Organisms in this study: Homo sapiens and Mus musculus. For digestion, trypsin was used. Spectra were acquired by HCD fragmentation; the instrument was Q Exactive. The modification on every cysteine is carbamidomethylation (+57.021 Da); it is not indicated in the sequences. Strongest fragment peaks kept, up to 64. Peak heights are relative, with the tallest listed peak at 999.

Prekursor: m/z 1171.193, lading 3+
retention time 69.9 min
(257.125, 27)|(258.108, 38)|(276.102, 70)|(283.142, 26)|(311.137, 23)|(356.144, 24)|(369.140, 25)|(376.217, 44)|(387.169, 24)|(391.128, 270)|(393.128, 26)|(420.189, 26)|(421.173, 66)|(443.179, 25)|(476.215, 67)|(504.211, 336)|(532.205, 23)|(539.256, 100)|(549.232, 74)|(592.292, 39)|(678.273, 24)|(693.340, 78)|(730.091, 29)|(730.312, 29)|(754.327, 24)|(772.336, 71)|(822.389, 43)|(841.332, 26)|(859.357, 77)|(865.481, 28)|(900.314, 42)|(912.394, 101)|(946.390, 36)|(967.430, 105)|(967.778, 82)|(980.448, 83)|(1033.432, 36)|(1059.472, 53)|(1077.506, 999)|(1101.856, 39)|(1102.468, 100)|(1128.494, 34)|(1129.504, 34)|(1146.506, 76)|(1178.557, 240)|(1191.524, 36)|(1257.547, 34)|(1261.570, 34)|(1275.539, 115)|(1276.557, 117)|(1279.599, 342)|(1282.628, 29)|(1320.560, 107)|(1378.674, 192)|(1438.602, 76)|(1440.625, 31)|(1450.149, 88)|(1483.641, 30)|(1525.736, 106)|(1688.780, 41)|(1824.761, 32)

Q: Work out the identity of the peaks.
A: 257.125 QQ internal; 258.108 QE internal; 276.102 b2; 283.142 YF-CO internal; 311.137 YF internal; 356.144 PEE internal; 376.217 y3; 391.128 b3; 420.189 YQQ internal; 421.173 EYQ internal; 443.179 PEES internal; 476.215 a4; 504.211 b4; 539.256 y10++; 549.232 EYQQ internal; 592.292 y5; 693.340 y6; 730.312 b6; 822.389 y7; 841.332 b7-H2O; 859.357 b7; 946.390 b8; 980.448 y9; 1033.432 b9; 1077.506 y10; 1128.494 b10-H2O; 1129.504 b10-H2O isotope; 1146.506 b10; 1178.557 y11; 1257.547 b11-H2O; 1261.570 y12-H2O; 1275.539 b11; 1279.599 y12; 1378.674 y13; 1438.602 b12; 1525.736 y14; 1688.780 y15

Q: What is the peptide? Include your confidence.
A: {"M[Oxidation]QDLPEESSLEYQQEYFVTTPGTETSETQK": "99%"}

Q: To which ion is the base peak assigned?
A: m/z 1077.506, ion y10, the last 10 residues (PGTETSETQK), charge 1+.

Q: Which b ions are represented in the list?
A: b2, b3, b4, b6, b7, b8, b9, b10, b11 and b12.

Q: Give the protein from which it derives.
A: Ankyrin-2 (ANK2, Q01484, Homo sapiens), residues 3757 to 3786.

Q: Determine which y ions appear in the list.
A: y3, y5, y6, y7, y9, y10, y11, y12, y13, y14 and y15.